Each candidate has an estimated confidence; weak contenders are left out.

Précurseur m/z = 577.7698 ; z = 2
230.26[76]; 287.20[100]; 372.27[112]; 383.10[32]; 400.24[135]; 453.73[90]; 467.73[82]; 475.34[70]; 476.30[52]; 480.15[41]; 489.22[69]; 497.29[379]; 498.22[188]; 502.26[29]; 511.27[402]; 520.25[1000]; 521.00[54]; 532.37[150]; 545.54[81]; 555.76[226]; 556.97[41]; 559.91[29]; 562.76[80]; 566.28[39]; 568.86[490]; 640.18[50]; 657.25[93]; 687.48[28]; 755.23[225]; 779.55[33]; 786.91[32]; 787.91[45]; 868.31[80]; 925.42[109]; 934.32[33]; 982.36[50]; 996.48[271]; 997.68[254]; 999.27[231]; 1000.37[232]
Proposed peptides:
* [+229.1629]-GLPC[+57.0215]PGTSD + a sodium ion in place of a proton (+21.982 Da) (site open): strong
Interpreted peaks: 287.20 b1; 372.27 a2; 383.10 y4-H2O; 400.24 b2; 480.15 y5-H2O; 497.29 b3; 568.86 precursor-H2O²⁺; 640.18 y6-H2O; 657.25 b4; 755.23 y7; 868.31 y8

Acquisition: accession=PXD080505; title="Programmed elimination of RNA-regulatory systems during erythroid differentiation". Organisms in this study: Homo sapiens and Mus musculus. Recorded for this sample: material: sorted blood reticulocytes; method: TMT multiplexed, SPS-MS3 with FAIMS; fraction: BPRP fraction 11. The digest was prepared with trypsin. Fragmented by CID. MS2 resolution: low (0.5 m/z tolerance).